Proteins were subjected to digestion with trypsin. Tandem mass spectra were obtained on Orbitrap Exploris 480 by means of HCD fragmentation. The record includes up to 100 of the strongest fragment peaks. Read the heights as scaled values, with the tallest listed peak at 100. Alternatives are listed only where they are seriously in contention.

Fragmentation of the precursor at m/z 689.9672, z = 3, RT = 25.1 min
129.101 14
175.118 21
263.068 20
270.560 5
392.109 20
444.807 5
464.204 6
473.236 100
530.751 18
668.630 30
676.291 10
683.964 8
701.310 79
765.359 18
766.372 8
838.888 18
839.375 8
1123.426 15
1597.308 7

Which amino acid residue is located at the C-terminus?
Arginine, written R.

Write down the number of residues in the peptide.
Peptide length = 17 residues.

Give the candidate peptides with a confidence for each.
M[Oxidation]DEFKPEDDLRPDSSDR, probability 99%

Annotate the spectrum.
175.118 -> y1 | 263.068 -> b2 | 392.109 -> b3 | 464.204 -> y4 | 473.236 -> y8^2+ | 530.751 -> y9^2+ | 668.630 -> precursor-CH4SO^3+ | 676.291 -> y6 | 683.964 -> precursor-H2O^3+ | 701.310 -> y12^2+ | 765.359 -> y13^2+ | 838.888 -> y14^2+ | 1123.426 -> b9

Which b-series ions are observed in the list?
b2, b3 and b9.

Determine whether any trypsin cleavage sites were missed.
No, none.